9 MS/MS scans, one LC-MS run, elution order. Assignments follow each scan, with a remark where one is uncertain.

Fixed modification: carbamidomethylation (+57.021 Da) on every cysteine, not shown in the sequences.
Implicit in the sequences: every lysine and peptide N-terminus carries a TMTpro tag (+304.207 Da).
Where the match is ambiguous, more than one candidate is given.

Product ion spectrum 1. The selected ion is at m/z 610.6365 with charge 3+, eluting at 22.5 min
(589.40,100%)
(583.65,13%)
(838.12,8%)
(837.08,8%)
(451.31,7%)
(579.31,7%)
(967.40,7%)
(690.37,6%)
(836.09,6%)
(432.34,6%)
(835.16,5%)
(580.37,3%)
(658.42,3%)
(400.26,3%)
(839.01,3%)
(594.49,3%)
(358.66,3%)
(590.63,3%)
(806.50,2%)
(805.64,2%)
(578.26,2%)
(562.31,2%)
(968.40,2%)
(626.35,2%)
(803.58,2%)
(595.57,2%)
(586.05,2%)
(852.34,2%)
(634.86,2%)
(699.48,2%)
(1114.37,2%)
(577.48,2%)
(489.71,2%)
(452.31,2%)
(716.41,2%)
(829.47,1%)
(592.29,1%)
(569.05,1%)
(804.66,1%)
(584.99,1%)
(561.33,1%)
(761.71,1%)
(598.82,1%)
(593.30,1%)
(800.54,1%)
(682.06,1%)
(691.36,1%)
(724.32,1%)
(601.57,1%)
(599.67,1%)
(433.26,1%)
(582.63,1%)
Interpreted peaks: y1 451.31, y2 579.31, y3^2 358.66, y4^2 432.34, b5 967.40, y2-17 562.31, y1 13C 452.31, y2 13C 580.37, b5 13C 968.40
Match: QCMQDM[Oxidation]HQK (almost certain, 99%)
Theoretical neutral mass: 1828.8879 Da | Mass error: -0.1 ppm | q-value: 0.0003 | Protein match: Phosducin (PDC, P20941) | Species: Homo sapiens

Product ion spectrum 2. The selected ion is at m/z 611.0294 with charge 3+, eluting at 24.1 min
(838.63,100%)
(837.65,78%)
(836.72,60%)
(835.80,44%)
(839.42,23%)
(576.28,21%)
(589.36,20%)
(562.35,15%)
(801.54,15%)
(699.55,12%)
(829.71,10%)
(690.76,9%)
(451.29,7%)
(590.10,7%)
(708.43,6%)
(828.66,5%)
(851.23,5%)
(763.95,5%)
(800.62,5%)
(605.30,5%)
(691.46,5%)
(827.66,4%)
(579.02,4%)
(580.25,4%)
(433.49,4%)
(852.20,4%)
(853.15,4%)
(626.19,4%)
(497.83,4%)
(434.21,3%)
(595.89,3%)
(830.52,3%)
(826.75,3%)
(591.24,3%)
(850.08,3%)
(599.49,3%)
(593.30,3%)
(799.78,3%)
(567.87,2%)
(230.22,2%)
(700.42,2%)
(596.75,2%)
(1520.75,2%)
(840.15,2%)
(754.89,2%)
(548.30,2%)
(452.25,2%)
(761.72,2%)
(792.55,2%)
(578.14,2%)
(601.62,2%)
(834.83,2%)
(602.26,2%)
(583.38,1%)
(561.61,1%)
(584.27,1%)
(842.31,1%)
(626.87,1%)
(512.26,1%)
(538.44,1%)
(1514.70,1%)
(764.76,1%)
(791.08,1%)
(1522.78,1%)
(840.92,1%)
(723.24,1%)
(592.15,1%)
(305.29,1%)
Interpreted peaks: y1 451.29, y3 708.43, y4 837.65, y6^2 699.55, b3^2 497.83, a2 838.63, b4^2 or y2-18 562.35, b6^2 or y6-18^2 690.76, precursor-18^3 605.30, y1 13C 452.25
Match: EKQEQEK (highly likely, 95%) or EEKQEAGK (less likely, 5%)
The evidence is split between these peptides.
Theoretical neutral mass: 1830.0669 Da | Mass error: -0.3 ppm | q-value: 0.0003 | Protein match: MAP7 domain-containing protein 2 (MAP7D2, Q96T17) | Species: Homo sapiens

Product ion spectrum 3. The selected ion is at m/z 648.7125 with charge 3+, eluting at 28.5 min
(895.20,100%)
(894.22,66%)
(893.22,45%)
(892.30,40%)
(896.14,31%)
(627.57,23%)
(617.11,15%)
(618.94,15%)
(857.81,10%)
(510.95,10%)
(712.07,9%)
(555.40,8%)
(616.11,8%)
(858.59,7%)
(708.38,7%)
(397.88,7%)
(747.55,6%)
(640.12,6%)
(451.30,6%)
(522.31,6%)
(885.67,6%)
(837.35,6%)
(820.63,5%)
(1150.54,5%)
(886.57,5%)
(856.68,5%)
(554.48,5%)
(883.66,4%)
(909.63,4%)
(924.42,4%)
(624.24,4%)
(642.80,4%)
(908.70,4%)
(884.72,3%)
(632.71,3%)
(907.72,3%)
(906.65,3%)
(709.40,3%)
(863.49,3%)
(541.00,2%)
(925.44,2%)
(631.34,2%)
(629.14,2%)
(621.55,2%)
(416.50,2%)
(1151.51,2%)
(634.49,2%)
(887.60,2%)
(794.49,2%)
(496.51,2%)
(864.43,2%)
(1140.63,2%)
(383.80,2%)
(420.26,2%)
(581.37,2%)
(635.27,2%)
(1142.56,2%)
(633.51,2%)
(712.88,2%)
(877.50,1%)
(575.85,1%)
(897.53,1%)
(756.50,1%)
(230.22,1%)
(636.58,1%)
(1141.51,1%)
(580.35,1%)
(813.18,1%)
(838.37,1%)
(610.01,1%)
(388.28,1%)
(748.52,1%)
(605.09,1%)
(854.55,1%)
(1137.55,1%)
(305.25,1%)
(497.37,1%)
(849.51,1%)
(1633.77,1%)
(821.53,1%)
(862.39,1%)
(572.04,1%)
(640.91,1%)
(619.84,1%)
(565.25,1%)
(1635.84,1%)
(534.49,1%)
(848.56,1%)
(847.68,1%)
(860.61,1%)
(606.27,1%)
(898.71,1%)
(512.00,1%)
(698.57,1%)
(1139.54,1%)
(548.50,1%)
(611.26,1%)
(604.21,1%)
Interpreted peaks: y1 451.30, y2 522.31, y4 708.38, y5 837.35, y6 924.42, y8 1150.54, b2^2 397.88, b4^2 510.95, b5^2 554.48, b6^2 618.94, b8^2 712.07, b9^2 747.55, a3 863.49, precursor-18^3 642.80, y4 13C 709.40, y5 13C 838.37, y6 13C 925.44, y8 13C 1151.51
Match: GKPESEGEAK (highly likely, 90%)
Theoretical neutral mass: 1943.1145 Da | Mass error: +0.6 ppm | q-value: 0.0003 | Protein match: Transcription elongation factor A protein-like 4 (TCEAL4, Q96EI5) | Species: Homo sapiens

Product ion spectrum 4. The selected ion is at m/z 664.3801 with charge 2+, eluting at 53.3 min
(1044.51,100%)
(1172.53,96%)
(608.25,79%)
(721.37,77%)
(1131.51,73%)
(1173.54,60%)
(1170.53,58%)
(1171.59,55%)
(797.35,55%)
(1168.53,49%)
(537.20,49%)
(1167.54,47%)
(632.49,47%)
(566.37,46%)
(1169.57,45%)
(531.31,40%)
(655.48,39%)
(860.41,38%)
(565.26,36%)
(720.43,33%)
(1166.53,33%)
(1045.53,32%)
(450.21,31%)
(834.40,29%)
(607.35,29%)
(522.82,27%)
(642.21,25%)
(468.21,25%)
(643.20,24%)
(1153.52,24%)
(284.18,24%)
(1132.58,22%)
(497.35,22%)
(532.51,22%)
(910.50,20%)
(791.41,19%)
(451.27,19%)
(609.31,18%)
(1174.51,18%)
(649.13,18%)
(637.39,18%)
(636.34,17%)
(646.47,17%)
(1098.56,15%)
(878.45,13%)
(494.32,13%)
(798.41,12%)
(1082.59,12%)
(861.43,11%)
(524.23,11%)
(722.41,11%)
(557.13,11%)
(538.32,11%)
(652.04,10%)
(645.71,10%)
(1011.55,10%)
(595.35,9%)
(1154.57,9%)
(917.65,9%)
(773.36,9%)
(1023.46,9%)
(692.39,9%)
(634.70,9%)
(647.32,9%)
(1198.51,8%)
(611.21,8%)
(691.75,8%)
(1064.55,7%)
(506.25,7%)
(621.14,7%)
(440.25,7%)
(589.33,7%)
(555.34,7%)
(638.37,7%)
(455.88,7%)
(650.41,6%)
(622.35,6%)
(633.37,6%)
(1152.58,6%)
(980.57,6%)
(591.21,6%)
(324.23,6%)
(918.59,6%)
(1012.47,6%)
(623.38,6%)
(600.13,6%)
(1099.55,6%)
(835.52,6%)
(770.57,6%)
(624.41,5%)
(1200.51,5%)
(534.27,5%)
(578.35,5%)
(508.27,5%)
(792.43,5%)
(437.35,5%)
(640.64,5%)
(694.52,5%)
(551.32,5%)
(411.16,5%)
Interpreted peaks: y5 531.31, y7 773.36, y8 860.41, b1 468.21, b2 555.34, b4 797.35, b5 910.50, b6 1011.55, b7 1082.59, b8 1153.52, y6-18 642.21, b2-18 537.20, b3-18 650.41, b7-18 1064.55, a1 440.25, precursor-18^2 655.48, b2-18 13C 538.32, b4 13C 798.41, y8 13C 861.43, b6 13C 1012.47, b8 13C 1154.57
Match: YSLELTAAR (highly likely, 90%)
Theoretical neutral mass: 1326.7468 Da | Mass error: -0.9 ppm | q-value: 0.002 | Protein match: Spermatogenesis-associated protein 20 (SPATA20, Q8TB22) | Species: Homo sapiens

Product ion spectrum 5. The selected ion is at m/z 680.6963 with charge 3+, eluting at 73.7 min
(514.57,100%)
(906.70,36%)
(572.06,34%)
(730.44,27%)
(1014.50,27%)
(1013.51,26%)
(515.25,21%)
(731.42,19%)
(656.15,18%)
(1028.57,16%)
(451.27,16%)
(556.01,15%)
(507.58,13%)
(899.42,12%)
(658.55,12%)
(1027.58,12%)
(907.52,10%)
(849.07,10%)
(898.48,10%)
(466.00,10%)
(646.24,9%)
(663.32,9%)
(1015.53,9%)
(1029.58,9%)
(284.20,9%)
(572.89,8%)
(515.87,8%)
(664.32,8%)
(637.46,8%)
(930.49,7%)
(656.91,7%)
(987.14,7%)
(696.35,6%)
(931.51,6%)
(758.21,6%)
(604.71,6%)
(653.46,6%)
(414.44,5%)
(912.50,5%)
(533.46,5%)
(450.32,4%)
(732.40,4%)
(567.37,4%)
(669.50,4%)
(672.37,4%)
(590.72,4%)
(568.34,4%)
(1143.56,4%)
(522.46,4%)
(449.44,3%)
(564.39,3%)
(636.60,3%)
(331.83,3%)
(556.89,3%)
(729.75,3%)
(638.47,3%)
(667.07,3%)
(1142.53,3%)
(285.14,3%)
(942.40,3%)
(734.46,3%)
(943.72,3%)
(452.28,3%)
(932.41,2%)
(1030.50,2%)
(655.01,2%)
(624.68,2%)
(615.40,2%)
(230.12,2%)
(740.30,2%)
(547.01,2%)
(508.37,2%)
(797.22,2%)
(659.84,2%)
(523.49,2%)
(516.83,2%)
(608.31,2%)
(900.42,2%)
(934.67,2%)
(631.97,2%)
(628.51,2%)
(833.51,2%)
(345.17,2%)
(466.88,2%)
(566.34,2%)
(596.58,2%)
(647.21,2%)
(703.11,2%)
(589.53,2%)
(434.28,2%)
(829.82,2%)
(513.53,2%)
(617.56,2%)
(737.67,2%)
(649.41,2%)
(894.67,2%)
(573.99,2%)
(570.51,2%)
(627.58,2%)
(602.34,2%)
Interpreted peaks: y3 345.17, y7 833.51, y8 930.49, y8^2 466.00, y9 1027.58, y9^2 514.57, y10 1142.53, y10^2 572.06, y12^2 656.15, b2 567.37, b2^2 284.20, b3 730.44, b5 898.48, b6 1013.51, b7^2 556.01
Match: VYYPADPPPYIDGIR (almost certain, 99%)
Theoretical neutral mass: 2039.0689 Da | Mass error: -0.9 ppm | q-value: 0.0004 | Protein match: Calpain-7 (CAPN7, Q9Y6W3) | Species: Homo sapiens

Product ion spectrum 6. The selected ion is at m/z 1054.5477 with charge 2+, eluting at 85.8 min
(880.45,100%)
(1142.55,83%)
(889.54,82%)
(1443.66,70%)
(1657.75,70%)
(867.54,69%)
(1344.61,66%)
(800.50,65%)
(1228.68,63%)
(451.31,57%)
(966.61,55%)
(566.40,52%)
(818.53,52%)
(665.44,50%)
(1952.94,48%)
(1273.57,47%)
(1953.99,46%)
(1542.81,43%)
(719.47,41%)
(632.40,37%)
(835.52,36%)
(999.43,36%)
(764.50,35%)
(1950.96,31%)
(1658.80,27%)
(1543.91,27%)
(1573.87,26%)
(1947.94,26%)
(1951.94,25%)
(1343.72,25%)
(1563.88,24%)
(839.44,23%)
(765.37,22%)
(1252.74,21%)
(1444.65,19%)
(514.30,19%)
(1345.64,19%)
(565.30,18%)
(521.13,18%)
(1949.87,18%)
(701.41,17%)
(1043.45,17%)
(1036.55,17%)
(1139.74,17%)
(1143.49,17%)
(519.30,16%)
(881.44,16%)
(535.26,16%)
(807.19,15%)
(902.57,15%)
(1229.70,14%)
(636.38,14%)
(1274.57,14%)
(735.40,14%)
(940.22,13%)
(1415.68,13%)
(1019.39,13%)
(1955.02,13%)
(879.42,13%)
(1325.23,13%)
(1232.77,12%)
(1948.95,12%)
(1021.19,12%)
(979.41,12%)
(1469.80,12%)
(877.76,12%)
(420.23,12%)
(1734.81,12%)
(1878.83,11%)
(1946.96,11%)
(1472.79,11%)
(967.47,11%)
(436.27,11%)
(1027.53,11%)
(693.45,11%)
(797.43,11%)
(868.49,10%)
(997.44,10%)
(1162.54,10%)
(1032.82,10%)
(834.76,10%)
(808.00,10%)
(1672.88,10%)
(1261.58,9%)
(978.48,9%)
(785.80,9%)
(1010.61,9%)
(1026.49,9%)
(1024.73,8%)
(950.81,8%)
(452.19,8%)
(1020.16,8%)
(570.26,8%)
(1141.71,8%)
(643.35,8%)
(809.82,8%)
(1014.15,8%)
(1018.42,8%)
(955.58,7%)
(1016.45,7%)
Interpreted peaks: y1 451.31, y2 566.40, y3 665.44, y4 764.50, y5 835.52, y6 966.61, y8 1228.68, y9 1343.72, y10 1472.79, y12 1672.88, b1 436.27, b2 565.30, b3 636.38, b4 765.37, b5 880.45, b6 1043.45, b7 1142.55, b8 1273.57, b9 1344.61, b10 1443.66, b11 1542.81, b12 1657.75, y5-17 818.53, a10 1415.68, y1 13C 452.19, b5 13C 881.44, y6 13C 967.47, b7 13C 1143.49, y8 13C 1229.70, b8 13C 1274.57, b9 13C 1345.64, b10 13C 1444.65, b12 13C 1658.80
Match: MEAEDYVMAVVDK (almost certain, 99%)
Theoretical neutral mass: 2107.0827 Da | Mass error: -0.9 ppm | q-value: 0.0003 | Protein match: Microtubule-associated protein 1B (MAP1B, P46821) | Species: Homo sapiens

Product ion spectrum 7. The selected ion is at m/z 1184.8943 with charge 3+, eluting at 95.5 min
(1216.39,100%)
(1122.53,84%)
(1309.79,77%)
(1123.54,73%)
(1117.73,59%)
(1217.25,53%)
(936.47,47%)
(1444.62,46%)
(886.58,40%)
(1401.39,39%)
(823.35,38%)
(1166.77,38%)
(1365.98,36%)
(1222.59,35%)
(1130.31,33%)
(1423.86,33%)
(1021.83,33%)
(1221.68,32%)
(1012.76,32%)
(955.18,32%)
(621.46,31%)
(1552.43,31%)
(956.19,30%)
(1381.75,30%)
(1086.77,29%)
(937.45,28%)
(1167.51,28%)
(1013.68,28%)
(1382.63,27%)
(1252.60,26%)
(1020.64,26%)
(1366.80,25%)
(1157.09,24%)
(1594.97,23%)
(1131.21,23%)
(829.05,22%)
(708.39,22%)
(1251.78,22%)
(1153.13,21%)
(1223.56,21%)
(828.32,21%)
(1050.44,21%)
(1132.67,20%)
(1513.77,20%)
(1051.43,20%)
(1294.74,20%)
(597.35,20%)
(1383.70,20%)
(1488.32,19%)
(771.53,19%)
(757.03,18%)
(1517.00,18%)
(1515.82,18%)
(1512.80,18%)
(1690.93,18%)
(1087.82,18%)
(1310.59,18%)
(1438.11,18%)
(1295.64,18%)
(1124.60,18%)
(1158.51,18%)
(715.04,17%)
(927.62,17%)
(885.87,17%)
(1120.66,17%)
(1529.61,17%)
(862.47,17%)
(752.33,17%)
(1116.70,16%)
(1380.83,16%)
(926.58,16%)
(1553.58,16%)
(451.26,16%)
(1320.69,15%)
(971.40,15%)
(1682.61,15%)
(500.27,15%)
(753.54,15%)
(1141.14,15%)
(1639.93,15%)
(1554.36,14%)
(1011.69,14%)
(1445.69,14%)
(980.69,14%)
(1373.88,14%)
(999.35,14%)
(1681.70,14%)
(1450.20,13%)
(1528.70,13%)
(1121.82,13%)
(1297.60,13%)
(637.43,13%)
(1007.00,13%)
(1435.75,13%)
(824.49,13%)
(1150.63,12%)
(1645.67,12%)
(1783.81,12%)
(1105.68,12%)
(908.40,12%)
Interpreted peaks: y6 708.39, y7 823.35, y8 936.47, y9 1122.53, y10 1221.68, y11 1320.69, y14 1681.70, y17^2 1007.00, y23^2 1381.75, b2 597.35, b5 862.47, b6 999.35, b6^2 500.27, b8^2 621.46, b17^2 1166.77, b18^2 1216.39, b20^2 1365.98, b13-18^2 927.62, b24-18^2 or y13 1594.97, y7 13C 824.49, y8 13C 937.45, y9 13C 1123.54, y14 13C 1682.61
Match: EYPPAHIEWLDDTSCNVVWLDEMTATR (almost certain, 99%)
Theoretical neutral mass: 3551.6662 Da | Mass error: -1.4 ppm | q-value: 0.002 | Protein match: Nuclear cap-binding protein subunit 3 (NCBP3, Q53F19) | Species: Homo sapiens

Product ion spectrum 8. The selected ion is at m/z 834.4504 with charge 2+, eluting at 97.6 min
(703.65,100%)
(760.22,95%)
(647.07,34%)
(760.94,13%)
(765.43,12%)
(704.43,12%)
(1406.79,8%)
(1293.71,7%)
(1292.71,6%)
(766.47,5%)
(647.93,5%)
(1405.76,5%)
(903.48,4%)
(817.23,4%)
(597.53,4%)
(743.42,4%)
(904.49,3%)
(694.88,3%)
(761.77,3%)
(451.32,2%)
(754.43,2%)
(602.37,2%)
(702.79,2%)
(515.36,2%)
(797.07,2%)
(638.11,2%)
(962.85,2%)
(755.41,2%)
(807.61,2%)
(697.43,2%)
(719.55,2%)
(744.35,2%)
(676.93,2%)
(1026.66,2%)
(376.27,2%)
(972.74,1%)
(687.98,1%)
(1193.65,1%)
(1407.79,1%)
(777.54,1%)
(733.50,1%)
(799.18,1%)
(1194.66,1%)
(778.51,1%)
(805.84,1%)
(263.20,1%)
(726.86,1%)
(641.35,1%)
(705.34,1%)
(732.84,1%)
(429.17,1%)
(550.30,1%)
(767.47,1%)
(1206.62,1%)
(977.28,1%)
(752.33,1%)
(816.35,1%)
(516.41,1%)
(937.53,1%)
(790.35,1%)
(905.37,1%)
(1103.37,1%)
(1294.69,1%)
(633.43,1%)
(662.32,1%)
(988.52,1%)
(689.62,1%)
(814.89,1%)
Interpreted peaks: y6 703.65, y11 1292.71, y11^2 647.07, b3 602.37, b9 1293.71, b10 1406.79, b9 13C 1294.69, b10 13C 1407.79
Match: APETFDNITISR (more likely than not, 75%)

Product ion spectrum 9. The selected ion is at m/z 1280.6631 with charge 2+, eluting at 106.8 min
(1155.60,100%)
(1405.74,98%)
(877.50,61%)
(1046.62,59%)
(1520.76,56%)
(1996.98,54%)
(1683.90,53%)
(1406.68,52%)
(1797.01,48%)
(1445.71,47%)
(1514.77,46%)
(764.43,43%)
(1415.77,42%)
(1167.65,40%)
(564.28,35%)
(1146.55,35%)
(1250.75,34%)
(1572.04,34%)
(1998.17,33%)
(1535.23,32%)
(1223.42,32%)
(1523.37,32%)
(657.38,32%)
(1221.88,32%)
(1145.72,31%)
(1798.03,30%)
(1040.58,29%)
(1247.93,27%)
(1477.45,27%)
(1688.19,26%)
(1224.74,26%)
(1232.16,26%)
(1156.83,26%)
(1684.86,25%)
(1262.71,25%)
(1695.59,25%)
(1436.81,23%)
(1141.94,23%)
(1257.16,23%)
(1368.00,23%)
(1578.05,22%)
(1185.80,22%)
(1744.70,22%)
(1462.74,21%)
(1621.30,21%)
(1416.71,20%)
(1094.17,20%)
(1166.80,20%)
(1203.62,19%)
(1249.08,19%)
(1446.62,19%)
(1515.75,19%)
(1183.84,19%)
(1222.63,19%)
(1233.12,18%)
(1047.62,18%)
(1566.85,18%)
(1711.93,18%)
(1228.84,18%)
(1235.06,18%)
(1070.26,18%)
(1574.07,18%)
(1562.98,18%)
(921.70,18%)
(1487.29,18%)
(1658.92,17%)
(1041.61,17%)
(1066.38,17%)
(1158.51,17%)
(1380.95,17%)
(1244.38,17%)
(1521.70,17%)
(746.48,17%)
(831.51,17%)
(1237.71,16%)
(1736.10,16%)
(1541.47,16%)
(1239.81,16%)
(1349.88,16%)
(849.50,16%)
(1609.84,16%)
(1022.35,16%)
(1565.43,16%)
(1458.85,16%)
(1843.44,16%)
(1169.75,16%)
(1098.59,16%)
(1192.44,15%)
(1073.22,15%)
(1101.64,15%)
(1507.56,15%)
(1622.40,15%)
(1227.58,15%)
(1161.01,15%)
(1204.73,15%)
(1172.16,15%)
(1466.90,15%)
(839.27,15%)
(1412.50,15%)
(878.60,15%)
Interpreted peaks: y7 831.51, y10 1046.62, y11 1145.72, y13 1405.74, y14 1520.76, y15 1683.90, y16 1797.01, y18 1996.98, b3 564.28, b5 764.43, b6 877.50, b7 1040.58, b8 1155.60, b10 1415.77, b11 1514.77, b13 1658.92, b5-18 746.48, b14-18 1711.93, a6 849.50, b6 13C 878.60, b7 13C 1041.61, y10 13C 1047.62, y13 13C 1406.68, b10 13C 1416.71, b11 13C 1515.75, y14 13C 1521.70, y15 13C 1684.86, y16 13C 1798.03, y18 13C 1998.17
Match: SGDTVLYDMEVGSALLTLESR (almost certain, 99%)
Theoretical neutral mass: 2559.3063 Da | Mass error: +2.1 ppm | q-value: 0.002 | Protein match: Striatin-4 (STRN4, Q9NRL3) | Species: Homo sapiens

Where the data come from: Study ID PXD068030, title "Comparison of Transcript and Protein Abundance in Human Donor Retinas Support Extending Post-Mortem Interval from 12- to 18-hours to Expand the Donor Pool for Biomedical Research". The material is from Homo sapiens. Retina punches were lysed in SDS/TEAB by bead beating and sonication, then S-Trap trypsin digested and TMTpro 16-plex labelled. The mixture was split into 20 online high-pH fractions, then run on low-pH 140-min RP LC on an Orbitrap Eclipse with SPS-MS3. Recorded for this sample: material: retina (macular punch inferior to fovea); mixed in multiplex: post-mortem interval 12 h and 18 h, 7 donors; fraction: high pH fraction 23% acetonitrile. Protease used: trypsin. Data were collected with CID fragmentation on Orbitrap Eclipse. Fragment masses are of low resolution, good to about 0.5 m/z.